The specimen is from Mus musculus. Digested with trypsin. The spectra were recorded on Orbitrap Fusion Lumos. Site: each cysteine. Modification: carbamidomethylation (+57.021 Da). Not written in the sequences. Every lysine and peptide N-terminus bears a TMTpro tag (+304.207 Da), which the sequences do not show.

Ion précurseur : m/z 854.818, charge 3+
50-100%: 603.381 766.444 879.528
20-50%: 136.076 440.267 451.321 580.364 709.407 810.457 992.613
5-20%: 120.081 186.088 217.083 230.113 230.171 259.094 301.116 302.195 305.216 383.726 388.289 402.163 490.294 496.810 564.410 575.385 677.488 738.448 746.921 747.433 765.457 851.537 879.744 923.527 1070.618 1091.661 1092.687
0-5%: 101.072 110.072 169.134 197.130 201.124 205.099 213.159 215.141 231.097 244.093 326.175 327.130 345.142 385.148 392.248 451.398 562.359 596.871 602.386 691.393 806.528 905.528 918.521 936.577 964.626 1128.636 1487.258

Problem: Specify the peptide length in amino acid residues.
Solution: Residues: 17.

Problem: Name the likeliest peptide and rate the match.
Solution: GQLYLLVTDQGFLTEEK
Posterior probability: 99%

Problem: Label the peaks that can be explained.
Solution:
- 101.072: immonium Q
- 120.081: immonium F
- 136.076: immonium Y
- 186.088: internal-QG
- 197.130: internal-LT-H2O
- 201.124: internal-VT
- 205.099: internal-GF
- 213.159: internal-LV
- 215.141: internal-LT
- 217.083: internal-TD
- 231.097: internal-TE
- 244.093: internal-DQ
- 259.094: internal-EE
- 301.116: internal-DQG
- 305.216: intact tag
- 327.130: internal-TDQ-H2O
- 345.142: internal-TDQ
- 402.163: internal-TDQG
- 451.321: y1
- 490.294: b2
- 562.359: y2-H2O
- 575.385: a3
- 580.364: y2
- 603.381: b3
- 691.393: y3-H2O
- 709.407: y3
- 738.448: a4
- 766.444: b4
- 810.457: y4
- 851.537: a5
- 879.528: b5
- 905.528: y5-H2O
- 992.613: b6

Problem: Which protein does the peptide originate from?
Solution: Ubiquitin carboxyl-terminal hydrolase MINDY-2 (Mindy2, Q6PDI6), residues 435 to 451.

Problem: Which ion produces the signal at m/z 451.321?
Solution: The signal at m/z 451.321 is annotated y1: the last residue (K), charge 1+.